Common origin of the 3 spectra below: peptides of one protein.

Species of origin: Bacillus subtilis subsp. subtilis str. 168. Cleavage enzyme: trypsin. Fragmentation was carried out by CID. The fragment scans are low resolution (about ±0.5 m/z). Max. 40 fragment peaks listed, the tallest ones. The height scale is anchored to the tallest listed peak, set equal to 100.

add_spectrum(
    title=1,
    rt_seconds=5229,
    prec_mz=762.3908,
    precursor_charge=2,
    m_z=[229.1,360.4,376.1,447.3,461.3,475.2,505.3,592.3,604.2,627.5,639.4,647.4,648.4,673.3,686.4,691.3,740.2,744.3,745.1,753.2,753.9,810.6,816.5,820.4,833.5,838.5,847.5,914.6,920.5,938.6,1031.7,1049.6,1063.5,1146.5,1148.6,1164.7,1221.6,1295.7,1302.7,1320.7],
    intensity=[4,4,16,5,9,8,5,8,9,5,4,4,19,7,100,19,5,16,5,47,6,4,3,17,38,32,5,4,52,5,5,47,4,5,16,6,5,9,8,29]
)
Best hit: VEFVESFPQTGVGK
Estimated confidence: almost certain
Fragment matches: 360.4: y_4+, 461.3: y_5+, 686.4: y_7+, 833.5: y_8+, 920.5: y_9+, 1049.6: y_10+, 1148.6: y_11+, 1295.7: y_12+, 648.4: y_12++, 229.1: b_2+, 376.1: b_3+, 475.2: b_4+, 604.2: b_5+, 691.3: b_6+, 838.5: b_7+, 1063.5: b_9+, 1164.7: b_10+, 1221.6: b_11+, 1320.7: b_12+, 816.5: y_8-NH3+, 639.4: y_12-H2O++, 673.3: b_6-H2O+, 820.4: b_7-H2O+, 1146.5: b_10-H2O+, 1302.7: b_12-H2O+, 447.3: a_4+, 753.2: p-H2O++

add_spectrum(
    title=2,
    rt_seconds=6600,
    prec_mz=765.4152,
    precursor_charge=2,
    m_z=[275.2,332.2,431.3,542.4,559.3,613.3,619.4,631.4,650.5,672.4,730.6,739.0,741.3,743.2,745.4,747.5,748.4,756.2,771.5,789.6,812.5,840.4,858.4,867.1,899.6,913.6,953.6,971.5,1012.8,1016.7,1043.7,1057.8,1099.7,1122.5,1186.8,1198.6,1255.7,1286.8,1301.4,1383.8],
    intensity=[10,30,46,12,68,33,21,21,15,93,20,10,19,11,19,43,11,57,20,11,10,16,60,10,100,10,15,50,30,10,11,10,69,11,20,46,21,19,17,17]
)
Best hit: DDLSSLQVLQVGGAK
Estimated confidence: almost certain
Fragment matches: 275.2: y_3+, 332.2: y_4+, 559.3: y_6+, 672.4: y_7+, 771.5: y_8+, 899.6: y_9+, 1012.8: y_10+, 1099.7: y_11+, 1186.8: y_12+, 650.5: y_13++, 631.4: b_6+, 858.4: b_8+, 971.5: b_9+, 1198.6: b_11+, 1255.7: b_12+, 1383.8: b_14+, 542.4: y_6-NH3+, 613.3: b_6-H2O+, 741.3: b_7-H2O+, 840.4: b_8-H2O+, 953.6: b_9-H2O+, 431.3: y_5+ or b_4+, 756.2: p-H2O++

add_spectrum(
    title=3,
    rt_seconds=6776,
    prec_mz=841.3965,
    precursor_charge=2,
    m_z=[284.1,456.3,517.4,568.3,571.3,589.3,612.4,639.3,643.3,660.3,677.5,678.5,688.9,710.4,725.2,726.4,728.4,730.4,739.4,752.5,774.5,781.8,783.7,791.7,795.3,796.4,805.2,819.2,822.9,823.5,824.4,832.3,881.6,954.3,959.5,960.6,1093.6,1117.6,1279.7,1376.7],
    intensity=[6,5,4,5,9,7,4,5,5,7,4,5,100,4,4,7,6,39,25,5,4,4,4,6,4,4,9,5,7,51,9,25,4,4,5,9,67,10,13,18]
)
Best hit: GFTPWPDELAETYR
Estimated confidence: almost certain
Fragment matches: 568.3: y_4+, 639.3: y_5+, 752.5: y_6+, 881.6: y_7+, 1093.6: y_9+, 1279.7: y_10+, 1376.7: y_11+, 688.9: y_11++, 739.4: y_12++, 589.3: b_5+, 730.4: y_12-H2O++, 571.3: b_5-H2O+, 832.3: p-H2O++

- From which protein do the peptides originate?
  2,3-dihydroxybenzoate-AMP ligase (dhbE, P40871).

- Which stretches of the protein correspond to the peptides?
  GFTPWPDELAETYR (4-17), DDLSSLQVLQVGGAK (295-309), VEFVESFPQTGVGK (506-519).

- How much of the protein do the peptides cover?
  The peptides include 43 of the 539 residues of the protein (8%).